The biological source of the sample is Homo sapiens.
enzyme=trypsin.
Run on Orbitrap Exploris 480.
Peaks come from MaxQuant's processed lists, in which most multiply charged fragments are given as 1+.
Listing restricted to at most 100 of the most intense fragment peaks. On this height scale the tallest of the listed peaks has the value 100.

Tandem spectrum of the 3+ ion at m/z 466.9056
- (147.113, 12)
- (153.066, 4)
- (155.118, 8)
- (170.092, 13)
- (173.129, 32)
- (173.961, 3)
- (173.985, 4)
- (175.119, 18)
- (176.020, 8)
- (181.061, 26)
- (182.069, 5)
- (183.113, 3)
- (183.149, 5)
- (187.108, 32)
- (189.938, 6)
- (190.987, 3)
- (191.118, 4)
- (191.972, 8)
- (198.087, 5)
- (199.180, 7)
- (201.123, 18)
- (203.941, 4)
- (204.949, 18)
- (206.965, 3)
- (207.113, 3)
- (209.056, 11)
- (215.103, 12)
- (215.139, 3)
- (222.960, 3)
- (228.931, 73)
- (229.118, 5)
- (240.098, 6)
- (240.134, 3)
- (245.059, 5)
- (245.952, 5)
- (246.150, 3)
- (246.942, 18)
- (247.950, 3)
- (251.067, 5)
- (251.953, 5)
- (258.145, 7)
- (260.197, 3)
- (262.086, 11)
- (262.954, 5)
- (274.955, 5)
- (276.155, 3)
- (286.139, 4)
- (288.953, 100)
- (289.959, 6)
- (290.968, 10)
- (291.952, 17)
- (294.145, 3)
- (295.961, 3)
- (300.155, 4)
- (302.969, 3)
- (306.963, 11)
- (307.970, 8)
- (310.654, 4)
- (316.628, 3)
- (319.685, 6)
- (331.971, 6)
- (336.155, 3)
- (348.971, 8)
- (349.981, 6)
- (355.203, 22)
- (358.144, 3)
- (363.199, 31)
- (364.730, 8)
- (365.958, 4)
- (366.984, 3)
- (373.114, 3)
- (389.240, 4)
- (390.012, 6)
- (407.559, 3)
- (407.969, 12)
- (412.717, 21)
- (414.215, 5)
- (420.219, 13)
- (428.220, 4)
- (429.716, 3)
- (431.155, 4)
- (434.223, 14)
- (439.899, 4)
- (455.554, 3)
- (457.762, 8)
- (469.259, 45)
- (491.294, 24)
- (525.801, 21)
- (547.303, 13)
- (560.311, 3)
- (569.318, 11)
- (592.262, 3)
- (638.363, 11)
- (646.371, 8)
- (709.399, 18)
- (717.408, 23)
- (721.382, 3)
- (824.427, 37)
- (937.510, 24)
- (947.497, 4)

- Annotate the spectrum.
  y1 175.119; b2-CH4SO 198.087; b2-NH3 245.059; y4^2 246.150; b2 262.086; int(IDA) 300.155; y5^2 319.685; y6^2 355.203; y3 363.199; y7^2 412.717; y8^2 469.259; y4 491.294; y9^2 525.801; y10-H2O^2 560.311; y10^2 569.318; y5 638.363; y6 709.399; y7 824.427; y8 937.510

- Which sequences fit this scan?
  #1 NM[Oxidation]SIIDAFKSTR | 99%

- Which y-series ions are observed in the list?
  y1, y3, y4, y5, y6, y7, y8, y9 and y10.

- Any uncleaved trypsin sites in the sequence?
  missed=1; after K9.

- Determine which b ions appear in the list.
  b2.